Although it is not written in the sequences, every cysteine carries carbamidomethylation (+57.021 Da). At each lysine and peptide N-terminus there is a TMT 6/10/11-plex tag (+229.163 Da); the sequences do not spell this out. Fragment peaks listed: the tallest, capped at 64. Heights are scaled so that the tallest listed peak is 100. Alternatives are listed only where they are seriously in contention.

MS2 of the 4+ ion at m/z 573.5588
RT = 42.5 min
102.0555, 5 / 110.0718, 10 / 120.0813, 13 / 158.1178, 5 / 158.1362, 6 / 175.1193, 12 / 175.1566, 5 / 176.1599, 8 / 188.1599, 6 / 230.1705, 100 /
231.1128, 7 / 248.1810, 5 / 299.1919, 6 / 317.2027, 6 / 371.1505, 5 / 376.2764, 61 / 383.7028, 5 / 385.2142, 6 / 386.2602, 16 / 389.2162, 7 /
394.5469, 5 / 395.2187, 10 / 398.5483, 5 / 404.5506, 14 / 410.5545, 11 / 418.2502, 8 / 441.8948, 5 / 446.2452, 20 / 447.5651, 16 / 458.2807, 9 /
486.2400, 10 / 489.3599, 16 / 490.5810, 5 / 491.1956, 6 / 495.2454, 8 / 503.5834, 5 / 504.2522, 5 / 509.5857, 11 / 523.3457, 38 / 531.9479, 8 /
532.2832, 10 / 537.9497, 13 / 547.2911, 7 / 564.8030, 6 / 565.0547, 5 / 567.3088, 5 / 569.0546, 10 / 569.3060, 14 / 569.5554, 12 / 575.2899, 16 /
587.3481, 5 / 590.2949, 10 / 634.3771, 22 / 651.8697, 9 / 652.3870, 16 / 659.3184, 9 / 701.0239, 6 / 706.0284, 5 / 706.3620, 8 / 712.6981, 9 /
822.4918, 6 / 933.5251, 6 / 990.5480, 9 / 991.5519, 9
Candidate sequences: {"SEEQLKEEGIEFK, carrying a calcium ion in place of two protons (+37.947 Da) at an undetermined site": "90%"}
Ion assignments:
230.1705 tag ion
376.2764 y1
523.3457 y2
634.3771 y3-H2O
446.2452 b2
652.3870 y3
575.2899 b3
569.3060 prec-NH3⁴⁺
120.0813 imm(F)
569.5554 prec-NH3⁴⁺ iso1
569.0546 prec-H2O⁴⁺
486.2400 y6-H2O²⁺
651.8697 b7²⁺
418.2502 a2
495.2454 y6²⁺
547.2911 a3
317.2027 b1
822.4918 y5
587.3481 b6²⁺
102.0555 imm(E)

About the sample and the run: Sample: Mus musculus. Recorded for this sample: strain: C57BL/6 background; material: tibialis anterior muscle; health: mixed: healthy and Duchenne muscular dystrophy models; multiplexed genotypes: wild type, mdx, mdx52 (3 mice each); fraction: IEF fraction 40. Enzyme used for proteolysis: trypsin. Spectra from Q Exactive, fragmentation method HCD.